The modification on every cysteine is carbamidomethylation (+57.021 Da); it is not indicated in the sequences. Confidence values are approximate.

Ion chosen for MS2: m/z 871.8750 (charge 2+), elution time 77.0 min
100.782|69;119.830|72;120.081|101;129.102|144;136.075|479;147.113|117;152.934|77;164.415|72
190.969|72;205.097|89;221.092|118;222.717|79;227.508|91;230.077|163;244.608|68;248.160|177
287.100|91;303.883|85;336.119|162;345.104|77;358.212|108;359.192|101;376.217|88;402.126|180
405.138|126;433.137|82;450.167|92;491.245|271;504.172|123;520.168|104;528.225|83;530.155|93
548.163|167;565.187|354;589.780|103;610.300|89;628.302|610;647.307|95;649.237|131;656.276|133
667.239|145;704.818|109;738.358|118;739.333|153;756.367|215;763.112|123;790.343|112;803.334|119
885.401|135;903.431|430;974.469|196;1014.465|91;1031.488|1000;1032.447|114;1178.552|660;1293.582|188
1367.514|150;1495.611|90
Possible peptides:
1. YGDNDFGAFQHDQTK	near certain, 99%
Modified residues: none | Calculated monoisotopic mass: 1741.7332 Da | Share of listed intensity explained: 76% | Backbone bonds with an ion: 14 of 14 | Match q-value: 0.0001 | Protein: PUP1 protein homolog (YIL077C, P40508) | Protein positions: 140-154 | Precursor neutral mass: 1741.735 Da | Order not fixed by the main ion series: none
Fragment assignments:
- immonium F, 120.081
- y1-H2O, 129.102
- immonium Y, 136.075
- y1, 147.113
- int(FG), 205.097
- b2, 221.092
- int(DN), 230.077
- y2, 248.160
- int(GDN), 287.100
- b3, 336.119
- int(DND), 345.104
- y3-H2O, 358.212
- y3-NH3, 359.192
- y3, 376.217
- int(GDND), 402.126
- b4-NH3, 433.137
- b4, 450.167
- y4, 491.245
- b5-NH3, 548.163
- b5, 565.187
- y10++, 589.780
- y5-H2O, 610.300
- y5, 628.302
- y11++, 647.307
- y6-H2O, 738.358
- y6-NH3, 739.333
- y6, 756.367
- y14++, 790.343
- y7, 903.431
- y8, 974.469
- y9-NH3, 1014.465
- y9, 1031.488
- y10, 1178.552
- y11, 1293.582
- b12, 1367.514

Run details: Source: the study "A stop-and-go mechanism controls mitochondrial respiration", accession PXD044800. The sample originates from Saccharomyces cerevisiae. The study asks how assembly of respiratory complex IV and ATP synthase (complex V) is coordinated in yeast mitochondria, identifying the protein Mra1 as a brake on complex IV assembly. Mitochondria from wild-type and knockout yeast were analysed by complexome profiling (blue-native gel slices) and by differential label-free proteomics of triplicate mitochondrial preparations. Sample conditions: material: mitochondria. Proteolysis was carried out with trypsin. Mass spectrometer used: Orbitrap Exploris 480.